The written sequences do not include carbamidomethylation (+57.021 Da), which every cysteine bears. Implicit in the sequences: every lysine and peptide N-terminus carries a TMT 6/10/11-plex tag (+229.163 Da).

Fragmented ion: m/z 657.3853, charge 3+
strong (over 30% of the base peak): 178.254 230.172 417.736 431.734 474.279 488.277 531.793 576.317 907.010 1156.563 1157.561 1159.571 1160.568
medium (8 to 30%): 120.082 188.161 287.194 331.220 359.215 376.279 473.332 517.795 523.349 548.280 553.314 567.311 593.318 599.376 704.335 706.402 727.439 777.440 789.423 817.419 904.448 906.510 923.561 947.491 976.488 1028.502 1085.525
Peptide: EFSLANRPVGFFK
Estimated confidence: confident
Lower-ranked matches: n/a
Chemical formula: C88[13C]8H146N20[15N]2O22; Precursor mass error: +7.6 ppm; Share of listed intensity explained: 26%; Backbone bonds with an ion: 8 of 12; Protein: Uncharacterized protein (Dhaf_4665, B8FXR1); Observed mass: 1969.134 Da; Order not fixed by the main ion series: F2-S3, N6-R7, P8-V9, G10-F11
Identified fragments:
mz,ion
230.172,whole tag
488.277,b2-H2O
923.561,y6
376.279,y1
727.439,y4
359.215,b1
777.440,b5
593.318,b3
331.220,a1
706.402,b4
523.349,y2
120.082,F immonium
789.423,b12-NH3²⁺

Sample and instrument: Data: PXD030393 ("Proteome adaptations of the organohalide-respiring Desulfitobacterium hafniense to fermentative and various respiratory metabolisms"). Source species: Desulfitobacterium hafniense DCB-2. The sample: strain: DCB-2; material: cells; extract: OFF-Gel peptide fraction; fraction: 12. Protease: trypsin. Instrument used: Orbitrap Fusion Lumos. Fragmentation used: HCD.